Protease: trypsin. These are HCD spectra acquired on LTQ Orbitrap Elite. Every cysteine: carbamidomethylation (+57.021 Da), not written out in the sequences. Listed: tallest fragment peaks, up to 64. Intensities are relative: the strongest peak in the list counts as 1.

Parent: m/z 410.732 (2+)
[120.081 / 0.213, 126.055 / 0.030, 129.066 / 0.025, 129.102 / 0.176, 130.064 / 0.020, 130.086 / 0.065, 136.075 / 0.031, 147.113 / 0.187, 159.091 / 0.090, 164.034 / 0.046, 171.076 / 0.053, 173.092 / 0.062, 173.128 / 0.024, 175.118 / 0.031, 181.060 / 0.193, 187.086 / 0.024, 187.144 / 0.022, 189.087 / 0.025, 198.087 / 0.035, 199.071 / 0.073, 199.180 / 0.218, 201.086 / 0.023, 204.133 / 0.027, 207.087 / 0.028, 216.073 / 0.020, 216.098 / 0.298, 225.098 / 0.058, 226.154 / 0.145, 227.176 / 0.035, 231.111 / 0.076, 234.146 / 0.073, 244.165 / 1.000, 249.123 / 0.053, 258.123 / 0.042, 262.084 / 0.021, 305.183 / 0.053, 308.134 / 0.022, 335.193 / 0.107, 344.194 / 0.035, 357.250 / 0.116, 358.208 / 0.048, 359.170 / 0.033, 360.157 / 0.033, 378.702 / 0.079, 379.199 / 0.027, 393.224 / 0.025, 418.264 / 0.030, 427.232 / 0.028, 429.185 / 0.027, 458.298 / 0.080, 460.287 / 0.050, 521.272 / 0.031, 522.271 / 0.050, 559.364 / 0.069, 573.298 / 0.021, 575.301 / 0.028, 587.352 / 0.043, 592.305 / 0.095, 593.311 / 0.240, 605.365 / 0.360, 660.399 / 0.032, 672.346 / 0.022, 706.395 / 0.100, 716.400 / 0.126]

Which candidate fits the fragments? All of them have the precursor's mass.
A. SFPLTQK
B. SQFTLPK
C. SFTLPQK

B.

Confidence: almost certain
Peak identities: {"120.081": "F immonium", "129.102": "y1-H2O", "130.086": "y1-NH3", "147.113": "y1", "198.087": "b2-H2O", "199.071": "b2-NH3", "216.098": "b2", "226.154": "y2-H2O", "231.111": "internal-FT-H2O", "244.165": "y2", "249.123": "internal-FT", "357.250": "y3", "358.208": "y6-H2O^2", "458.298": "y4", "587.352": "y5-H2O", "605.365": "y5", "716.400": "y6-NH3"}